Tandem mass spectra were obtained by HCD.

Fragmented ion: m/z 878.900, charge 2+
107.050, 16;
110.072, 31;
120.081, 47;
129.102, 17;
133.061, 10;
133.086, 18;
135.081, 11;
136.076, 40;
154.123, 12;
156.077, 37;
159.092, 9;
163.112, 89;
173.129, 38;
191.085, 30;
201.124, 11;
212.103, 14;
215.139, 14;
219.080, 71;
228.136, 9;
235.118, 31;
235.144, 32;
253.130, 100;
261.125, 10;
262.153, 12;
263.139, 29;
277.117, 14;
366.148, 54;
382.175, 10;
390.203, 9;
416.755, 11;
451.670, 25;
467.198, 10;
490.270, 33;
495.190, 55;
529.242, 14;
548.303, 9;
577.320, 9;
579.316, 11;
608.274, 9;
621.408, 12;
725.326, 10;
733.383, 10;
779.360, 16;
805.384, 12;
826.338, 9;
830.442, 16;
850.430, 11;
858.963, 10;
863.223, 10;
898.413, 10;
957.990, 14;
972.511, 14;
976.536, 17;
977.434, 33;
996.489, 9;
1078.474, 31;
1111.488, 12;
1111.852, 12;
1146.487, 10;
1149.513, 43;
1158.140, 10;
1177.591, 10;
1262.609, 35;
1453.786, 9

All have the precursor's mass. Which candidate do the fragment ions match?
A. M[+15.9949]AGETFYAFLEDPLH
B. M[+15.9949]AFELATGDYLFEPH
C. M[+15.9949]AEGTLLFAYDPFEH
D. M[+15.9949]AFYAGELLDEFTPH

Answer: B

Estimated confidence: almost certain, 99%
Annotation: 110.072: H immonium, 120.081: F immonium, 136.076: Y immonium, 156.077: y1+, 191.085: a2+, 219.080: b2+, 235.118: y2-H2O+, 253.130: y2+, 277.117: FE internal, 366.148: b3+, 382.175: y3+, 390.203: FEL internal, 467.198: a4+, 495.190: b4+, 529.242: y4+, 608.274: b5+, 805.384: y6+, 977.434: y8+, 1078.474: y9+, 1149.513: y10+, 1262.609: y11+